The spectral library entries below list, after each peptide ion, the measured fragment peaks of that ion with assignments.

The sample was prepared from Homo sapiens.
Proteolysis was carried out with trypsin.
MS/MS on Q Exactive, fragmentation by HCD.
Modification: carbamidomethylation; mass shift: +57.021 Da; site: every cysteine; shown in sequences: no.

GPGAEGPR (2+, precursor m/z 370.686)
70.066 26 Imm-P
72.081 14
73.048 8
84.045 3 Imm-E-H2O
84.081 40
86.097 7
91.058 54
110.072 6
127.087 38 a2+
129.102 15
131.081 3
136.076 5
147.065 4
155.081 18 b2+
175.119 9 y1+
212.103 8 b3+
255.145 9 y2-NH3+
256.649 3
257.151 4
268.978 5
283.141 4 b4+
285.009 53
303.020 9
329.193 15 y3+
342.177 26 y7++
355.069 100
361.197 5
361.683 8 p-H2O++
365.529 3
373.080 8
375.235 4
419.729 3
458.232 13 y4+
492.259 3
494.283 3
512.293 3
513.300 4
529.271 7 y5+
586.294 52 y6+
628.322 6
Chance of being right: 0.99